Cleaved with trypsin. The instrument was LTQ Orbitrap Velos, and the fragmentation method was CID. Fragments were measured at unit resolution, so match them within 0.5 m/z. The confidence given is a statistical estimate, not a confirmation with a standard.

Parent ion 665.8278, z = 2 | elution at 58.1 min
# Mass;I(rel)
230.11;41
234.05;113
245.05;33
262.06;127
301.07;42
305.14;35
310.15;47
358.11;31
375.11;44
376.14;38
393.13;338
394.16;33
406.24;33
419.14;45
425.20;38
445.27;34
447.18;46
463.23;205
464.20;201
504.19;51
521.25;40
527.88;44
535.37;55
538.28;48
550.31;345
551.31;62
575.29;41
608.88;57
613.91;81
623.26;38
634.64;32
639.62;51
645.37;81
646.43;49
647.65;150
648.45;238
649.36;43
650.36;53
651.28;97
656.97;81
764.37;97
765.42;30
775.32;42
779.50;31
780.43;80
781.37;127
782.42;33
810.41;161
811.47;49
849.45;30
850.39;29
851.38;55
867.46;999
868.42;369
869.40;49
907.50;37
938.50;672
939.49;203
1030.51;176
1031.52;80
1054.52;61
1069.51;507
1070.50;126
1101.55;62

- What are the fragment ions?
  305.14 (y3 +TGK), 406.24 (y4 +T), 463.23 (y5 +G), 550.31 (y6 +S), 810.41 (y8 +FI), 867.46 (y9 +G), 938.50 (y10 +A), 1069.51 (y11 +M), 535.37 (y11(2+)), 608.88 (y12(2+) +F), 262.06 (b2 +NF), 393.13 (b3 +M), 464.20 (b4 +A), 521.25 (b5 +G), 781.37 (b7 +FI), 445.27 (y5-H2O), 645.37 (y7-H2O), 849.45 (y9-H2O), 245.05 (b2-NH3), 375.11 (b3-H2O), 447.18 (b4-NH3), 504.19 (b5-NH3), 650.36 (b6-H2O), 651.28 (b6-NH3), 764.37 (b7-NH3), 851.38 (b8-NH3), 907.50 (b9-H2O), 234.05 (a2), 656.97 (precursor-H2O(2+)), 394.16 (b3 isotope), 551.31 (y6 isotope), 765.42 (b7-NH3 isotope), 782.42 (b7 isotope), 811.47 (y8 isotope), 939.49 (y10 isotope), 1070.50 (y11 isotope)

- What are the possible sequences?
  NFMAGFISGTTGK
Probability correct: 99%

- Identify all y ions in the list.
  y3, y4, y5, y6, y8, y9, y10, y11 and y12.